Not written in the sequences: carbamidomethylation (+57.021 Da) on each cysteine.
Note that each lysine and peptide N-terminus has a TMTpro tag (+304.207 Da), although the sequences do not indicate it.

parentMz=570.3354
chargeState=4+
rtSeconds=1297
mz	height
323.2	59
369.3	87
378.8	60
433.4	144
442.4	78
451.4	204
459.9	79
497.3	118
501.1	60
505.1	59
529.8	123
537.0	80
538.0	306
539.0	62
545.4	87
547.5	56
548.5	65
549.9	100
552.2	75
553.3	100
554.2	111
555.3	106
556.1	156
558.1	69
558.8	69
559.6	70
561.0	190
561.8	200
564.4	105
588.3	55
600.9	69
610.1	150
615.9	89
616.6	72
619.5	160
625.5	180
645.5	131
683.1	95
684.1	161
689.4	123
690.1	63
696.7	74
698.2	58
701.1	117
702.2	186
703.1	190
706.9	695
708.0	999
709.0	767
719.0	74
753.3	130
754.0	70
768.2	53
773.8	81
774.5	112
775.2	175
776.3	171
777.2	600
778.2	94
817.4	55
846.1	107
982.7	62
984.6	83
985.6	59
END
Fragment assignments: y2 = 588.3, y3 = 645.5, y3++ = 323.2, b1++ = 369.3, b3++ = 497.3, b5++ = 625.5, b6++ = 689.4, b7++ = 753.3, b8++ = 817.4, b9++ = 846.1, b2++ or y1-H2O = 433.4, y1 or y5++ = 451.4
Candidate peptides: {"KQQQQQQQGHK": 0.99}
Molecular formula: C79[13C]21H167N25[15N]6O28 | Precursor mass error: +0.1 ppm | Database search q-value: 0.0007 | Protein's organism: Homo sapiens | Residues whose order the peaks leave open: H10-K11

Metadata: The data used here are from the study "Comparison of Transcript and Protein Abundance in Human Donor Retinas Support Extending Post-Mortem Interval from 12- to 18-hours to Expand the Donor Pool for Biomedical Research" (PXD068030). Derived from Homo sapiens. Sample conditions: material: retina (macular punch inferior to fovea); mixed in multiplex: post-mortem interval 12 h and 18 h, 7 donors; fraction: high pH fraction 22% acetonitrile. enzyme=trypsin. Mass spectrometer Orbitrap Eclipse, fragmentation CID. Fragment masses are of low resolution, good to about 0.5 m/z.